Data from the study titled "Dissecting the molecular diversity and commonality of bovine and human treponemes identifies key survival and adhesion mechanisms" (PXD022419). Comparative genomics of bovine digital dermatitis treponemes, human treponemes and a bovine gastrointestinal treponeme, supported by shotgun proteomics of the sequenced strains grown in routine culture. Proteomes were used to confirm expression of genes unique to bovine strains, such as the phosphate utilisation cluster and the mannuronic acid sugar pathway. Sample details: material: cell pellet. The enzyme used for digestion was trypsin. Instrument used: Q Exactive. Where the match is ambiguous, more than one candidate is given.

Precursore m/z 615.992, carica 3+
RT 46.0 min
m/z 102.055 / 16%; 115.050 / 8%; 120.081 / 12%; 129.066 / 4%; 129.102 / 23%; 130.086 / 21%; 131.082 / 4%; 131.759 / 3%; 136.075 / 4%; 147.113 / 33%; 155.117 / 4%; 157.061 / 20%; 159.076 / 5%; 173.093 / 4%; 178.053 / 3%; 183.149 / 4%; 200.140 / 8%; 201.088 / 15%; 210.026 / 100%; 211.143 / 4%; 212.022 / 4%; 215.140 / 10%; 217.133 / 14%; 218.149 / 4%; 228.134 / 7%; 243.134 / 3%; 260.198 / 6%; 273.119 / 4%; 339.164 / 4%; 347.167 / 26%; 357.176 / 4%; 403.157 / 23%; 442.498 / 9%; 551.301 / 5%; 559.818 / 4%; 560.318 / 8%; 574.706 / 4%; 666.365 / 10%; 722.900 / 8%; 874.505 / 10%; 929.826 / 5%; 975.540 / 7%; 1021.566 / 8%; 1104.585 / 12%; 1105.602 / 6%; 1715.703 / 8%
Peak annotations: y1 = 147.113, y2 = 260.198, y8 = 975.540, y9 = 1104.585, y11²⁺ = 666.365, y12²⁺ = 722.900, b3 = 273.119, y1-H2O = 129.102, y1-NH3 = 130.086, internal-ELN-H2O = 339.164, internal-ELN = 357.176, imm. E = 102.055
Match: NSAELNIEESRETLLK
Estimated probability: 90%
Other candidates: nothing close
Modifications: none
Formula: C77H132N22O30
Monoisotopic mass: 1844.9480 Da
Backbone bonds with an ion: 7 of 15
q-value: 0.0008
Protein: OmpA-like domain-containing protein (HMPREF9195_01566, A0AA87NPI7)